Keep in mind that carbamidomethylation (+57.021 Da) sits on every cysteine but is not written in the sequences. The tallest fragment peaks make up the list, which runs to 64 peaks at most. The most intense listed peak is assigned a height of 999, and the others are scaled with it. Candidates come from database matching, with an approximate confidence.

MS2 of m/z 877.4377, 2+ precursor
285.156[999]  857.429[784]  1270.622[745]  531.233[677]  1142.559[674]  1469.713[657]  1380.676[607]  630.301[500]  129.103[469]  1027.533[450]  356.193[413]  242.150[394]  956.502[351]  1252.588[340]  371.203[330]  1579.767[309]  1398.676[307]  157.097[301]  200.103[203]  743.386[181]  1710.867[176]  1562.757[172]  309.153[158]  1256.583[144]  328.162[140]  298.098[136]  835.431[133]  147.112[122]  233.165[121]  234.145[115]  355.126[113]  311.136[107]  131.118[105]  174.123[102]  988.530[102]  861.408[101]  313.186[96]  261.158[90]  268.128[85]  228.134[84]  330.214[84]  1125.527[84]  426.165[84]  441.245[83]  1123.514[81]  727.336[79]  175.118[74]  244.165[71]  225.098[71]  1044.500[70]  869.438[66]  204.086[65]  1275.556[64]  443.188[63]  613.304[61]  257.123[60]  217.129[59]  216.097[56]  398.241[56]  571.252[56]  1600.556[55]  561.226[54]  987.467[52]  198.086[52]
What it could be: {"(+43.01)-LQAQQDAVNIVCHSK": "85%"}
PTMs: carbamylation on the N-terminus
Chemical formula: C72H120N24O25S
Theoretical neutral mass: 1752.8577 Da
Share of listed intensity explained: 73%
Organism: Rattus norvegicus
Neutral mass: 1752.861 Da
Order not fixed by the main ion series: none
Interpreted peaks: 285.156 [b2+]; 857.429 [y7+]; 1270.622 [y11+]; 531.233 [y4+]; 1142.559 [y10+]; 1469.713 [y13+]; 1380.676 [y12-H2O+]; 630.301 [y5+]; 129.103 [a1+]; 1027.533 [y9+]; 356.193 [b3+]; 956.502 [y8+]; 371.203 [y3+]; 1579.767 [y14-H2O+]; 1398.676 [y12+]; 157.097 [b1+]; 200.103 [internal QA]; 743.386 [y6+]; 328.162 [internal QAQ]; 298.098 [internal CH]; 147.112 [y1+]; 234.145 [y2+]; 268.128 [b2-NH3+]; 228.134 [internal NI]; 1125.527 [y10-NH3+]; 727.336 [b6+]; 225.098 [internal HS]; 443.188 [internal AQQD]; 257.123 [internal QQ]; 398.241 [internal AVNI]

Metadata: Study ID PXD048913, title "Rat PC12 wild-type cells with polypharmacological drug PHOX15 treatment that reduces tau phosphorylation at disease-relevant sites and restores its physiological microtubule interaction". Sample: Rattus norvegicus. enzyme=trypsin. Spectra were acquired on Q Exactive.